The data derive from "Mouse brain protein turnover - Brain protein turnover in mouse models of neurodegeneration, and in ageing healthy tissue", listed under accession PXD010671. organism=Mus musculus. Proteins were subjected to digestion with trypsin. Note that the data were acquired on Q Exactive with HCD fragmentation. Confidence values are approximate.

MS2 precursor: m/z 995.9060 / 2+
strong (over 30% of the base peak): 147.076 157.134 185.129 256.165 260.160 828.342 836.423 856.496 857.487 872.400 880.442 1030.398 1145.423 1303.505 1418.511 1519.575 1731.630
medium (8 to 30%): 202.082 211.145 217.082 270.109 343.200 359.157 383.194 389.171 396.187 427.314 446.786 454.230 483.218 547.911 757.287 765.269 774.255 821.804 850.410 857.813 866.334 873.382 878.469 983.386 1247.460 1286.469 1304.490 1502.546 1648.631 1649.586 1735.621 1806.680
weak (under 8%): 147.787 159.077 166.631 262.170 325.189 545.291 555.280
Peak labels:
185.129  b(2)+
147.076  y(1)+
157.134  a(2)+
260.160  y(2)+
1519.575  y(15)+
256.165  b(3)+
1418.511  y(14)+
1731.630  b(18)+
1502.546  y(15)-NH3+
1304.490  y(13)+
217.082  SE internal
454.230  b(5)-H2O+
1806.680  y(18)+
1648.631  y(16)+
1247.460  y(12)+
343.200  b(4)+
1286.469  y(13)-H2O+
202.082  SN internal
555.280  b(6)-H2O+
325.189  b(4)-H2O+
159.077  AS internal
Putative peptide: ALASETNGTDSNGSNSSNIQ with an aluminium ion in place of three protons (+23.958 Da) (unlocalised)
Estimated confidence: low, 40%
Observed mass: 1989.797 Da